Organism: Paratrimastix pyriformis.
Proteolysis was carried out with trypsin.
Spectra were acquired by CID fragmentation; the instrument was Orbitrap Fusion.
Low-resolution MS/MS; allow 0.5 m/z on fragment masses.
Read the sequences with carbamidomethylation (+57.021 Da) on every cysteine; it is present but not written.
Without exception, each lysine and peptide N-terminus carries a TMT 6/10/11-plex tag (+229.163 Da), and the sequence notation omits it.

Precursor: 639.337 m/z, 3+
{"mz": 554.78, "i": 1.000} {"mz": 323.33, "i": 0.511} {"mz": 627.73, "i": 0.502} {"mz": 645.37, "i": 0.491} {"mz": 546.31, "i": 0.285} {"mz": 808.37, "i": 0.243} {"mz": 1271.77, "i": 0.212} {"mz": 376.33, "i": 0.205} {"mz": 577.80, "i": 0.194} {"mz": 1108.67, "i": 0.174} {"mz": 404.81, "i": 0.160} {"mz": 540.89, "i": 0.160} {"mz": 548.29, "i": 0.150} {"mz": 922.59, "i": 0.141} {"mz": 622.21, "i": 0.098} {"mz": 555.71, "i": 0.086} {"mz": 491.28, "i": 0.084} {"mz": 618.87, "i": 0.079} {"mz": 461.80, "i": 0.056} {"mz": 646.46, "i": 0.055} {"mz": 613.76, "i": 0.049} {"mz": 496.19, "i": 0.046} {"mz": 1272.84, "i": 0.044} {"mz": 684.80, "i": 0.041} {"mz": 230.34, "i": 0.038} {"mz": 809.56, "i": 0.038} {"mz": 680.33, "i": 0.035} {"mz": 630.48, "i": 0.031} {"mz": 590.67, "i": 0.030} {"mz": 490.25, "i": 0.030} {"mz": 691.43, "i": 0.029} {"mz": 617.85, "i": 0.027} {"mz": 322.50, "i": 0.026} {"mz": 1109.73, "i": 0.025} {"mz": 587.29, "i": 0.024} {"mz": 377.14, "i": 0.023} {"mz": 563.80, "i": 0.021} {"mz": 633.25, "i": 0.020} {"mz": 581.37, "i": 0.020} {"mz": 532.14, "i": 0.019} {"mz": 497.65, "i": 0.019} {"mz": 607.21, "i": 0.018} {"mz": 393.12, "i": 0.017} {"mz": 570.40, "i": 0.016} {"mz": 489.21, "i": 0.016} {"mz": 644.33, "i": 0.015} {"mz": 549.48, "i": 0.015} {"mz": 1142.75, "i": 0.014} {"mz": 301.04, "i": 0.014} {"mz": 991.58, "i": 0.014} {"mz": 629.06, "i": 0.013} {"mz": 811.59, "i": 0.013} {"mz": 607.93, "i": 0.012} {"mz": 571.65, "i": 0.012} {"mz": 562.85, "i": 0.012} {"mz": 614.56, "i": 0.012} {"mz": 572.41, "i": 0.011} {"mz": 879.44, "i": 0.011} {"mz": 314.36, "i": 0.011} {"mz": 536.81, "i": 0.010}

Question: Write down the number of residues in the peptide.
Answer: It contains 12 residues.

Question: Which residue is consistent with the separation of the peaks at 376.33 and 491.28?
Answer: The interval measures 114.95 and matches aspartate (D), residue mass 115.03.

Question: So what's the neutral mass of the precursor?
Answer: The m/z less the proton mass (1.00728), all multiplied by 3, is 1914.989 Da.

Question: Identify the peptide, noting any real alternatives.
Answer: YSTVQNWYPGDK
Posterior probability: 99%

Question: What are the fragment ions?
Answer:
y7++ or b7++ 554.78
y4++ 323.33
b8-H2O++ 627.73
y4 645.37
y5 or b5 808.37
b8 1271.77
y1 376.33
y7 or b7 1108.67
y5++ or b5++ 404.81
y3 548.29
b6 922.59
y2 491.28
y8++ 618.87
b6++ 461.80
y4 iso1 646.46
b8 iso1 1272.84
b9++ 684.80
b4 680.33
y1 iso1 377.14
y3 iso1 549.48

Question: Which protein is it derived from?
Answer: Iron-sulfur cluster assembly scaffold protein SufB (PAPYR_903, A0ABQ8UT31), residues 300 to 311 (not unique: other genes encoding it, 1).